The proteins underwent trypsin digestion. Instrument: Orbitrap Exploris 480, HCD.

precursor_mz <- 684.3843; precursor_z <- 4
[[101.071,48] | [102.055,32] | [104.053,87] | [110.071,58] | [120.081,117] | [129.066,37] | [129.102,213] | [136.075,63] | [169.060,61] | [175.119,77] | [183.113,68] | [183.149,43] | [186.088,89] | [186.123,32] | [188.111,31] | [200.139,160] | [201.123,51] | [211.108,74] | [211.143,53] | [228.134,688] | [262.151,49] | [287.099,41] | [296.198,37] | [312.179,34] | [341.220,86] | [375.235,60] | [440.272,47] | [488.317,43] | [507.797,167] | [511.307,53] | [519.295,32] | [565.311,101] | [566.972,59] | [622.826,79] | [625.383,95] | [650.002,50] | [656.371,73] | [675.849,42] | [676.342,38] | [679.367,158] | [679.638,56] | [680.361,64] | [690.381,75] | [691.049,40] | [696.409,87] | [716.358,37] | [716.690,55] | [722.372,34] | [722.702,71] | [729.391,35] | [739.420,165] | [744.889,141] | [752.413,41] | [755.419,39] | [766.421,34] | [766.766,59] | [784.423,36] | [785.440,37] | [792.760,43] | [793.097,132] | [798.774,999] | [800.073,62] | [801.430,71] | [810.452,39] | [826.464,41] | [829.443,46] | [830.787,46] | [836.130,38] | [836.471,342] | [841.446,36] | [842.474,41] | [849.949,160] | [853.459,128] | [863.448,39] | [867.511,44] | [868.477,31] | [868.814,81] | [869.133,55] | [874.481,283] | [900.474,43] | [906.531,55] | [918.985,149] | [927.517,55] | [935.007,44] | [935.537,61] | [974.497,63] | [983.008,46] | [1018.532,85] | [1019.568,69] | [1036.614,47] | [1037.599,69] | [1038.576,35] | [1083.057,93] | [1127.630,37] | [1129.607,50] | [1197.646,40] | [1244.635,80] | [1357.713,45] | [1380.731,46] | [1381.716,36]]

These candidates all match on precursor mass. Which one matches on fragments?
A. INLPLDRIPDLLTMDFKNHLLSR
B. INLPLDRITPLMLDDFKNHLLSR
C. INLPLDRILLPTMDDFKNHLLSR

B, sequence INLPLDRITPLMLDDFKNHLLSR.

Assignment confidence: 99%
Explained peaks: 104.05 (M immonium); 110.07 (H immonium); 120.08 (F immonium); 175.12 (y1); 183.11 (int. LS-H2O); 183.15 (int. LP-CO); 200.14 (a2); 201.12 (int. LS); 211.11 (b2-NH3); 211.14 (int. LP); 228.13 (b2); 262.15 (y2); 341.22 (b3); 375.24 (y3); 488.32 (y4); 507.80 (y8^2); 565.31 (y9^2); 566.97 (y14^3); 622.83 (y10^2); 625.38 (y5); 679.37 (y11^2); 690.38 (y17^3); 696.41 (int. PLDRIT); 739.42 (y6); 744.89 (y12^2); 766.42 (y19^3); 798.77 (y20^3); 801.43 (y13^2); 836.47 (y21^3); 841.45 (y14-NH3^2); 849.95 (y14^2); 867.51 (y7); 874.48 (y22^3); 900.47 (y15^2); 1036.61 (b9); 1129.61 (y9); 1197.65 (y20^2); 1244.64 (y10); 1357.71 (y11)
Likely also present: GQGDNVEAQMSDFTKSLTAMLAKHR (4+), giving 186.09 (b2); 312.18 (y2); 440.27 (y3); 511.31 (y4); 927.52 (y8); 1127.63 (y10)